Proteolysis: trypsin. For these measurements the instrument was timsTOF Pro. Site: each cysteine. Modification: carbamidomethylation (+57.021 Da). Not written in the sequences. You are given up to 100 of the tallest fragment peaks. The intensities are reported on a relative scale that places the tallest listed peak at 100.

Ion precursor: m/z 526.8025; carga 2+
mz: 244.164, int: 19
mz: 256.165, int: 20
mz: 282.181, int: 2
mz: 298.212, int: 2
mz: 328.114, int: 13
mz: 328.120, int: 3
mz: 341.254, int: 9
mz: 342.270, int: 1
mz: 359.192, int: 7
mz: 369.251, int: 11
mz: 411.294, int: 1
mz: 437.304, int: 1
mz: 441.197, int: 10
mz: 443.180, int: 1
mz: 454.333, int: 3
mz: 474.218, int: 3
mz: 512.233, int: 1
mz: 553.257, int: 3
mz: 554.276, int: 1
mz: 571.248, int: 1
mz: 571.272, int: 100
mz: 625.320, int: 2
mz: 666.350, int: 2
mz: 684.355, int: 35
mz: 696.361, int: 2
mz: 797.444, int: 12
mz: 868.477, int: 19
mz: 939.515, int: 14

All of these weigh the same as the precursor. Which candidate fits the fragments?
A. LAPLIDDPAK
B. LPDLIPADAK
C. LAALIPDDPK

C
In terms of matched b and y ions, the counts are 3 for A, 1 for B and 10 for C.

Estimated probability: 99%
Annotation: y2+ +PK (244.164); y3+ +D (359.192); y4+ +D (474.218); y5+ +P (571.272); y6+ +I (684.355); y7+ +L (797.444); y8+ +A (868.477); y9+ +A (939.515); b3+ +LAA (256.165); b4+ +L (369.251); y5-H2O+ (553.257); y6-H2O+ (666.350); a4+ (341.254); internal ALI (298.212); internal PDD (328.114); internal IPDD (441.197)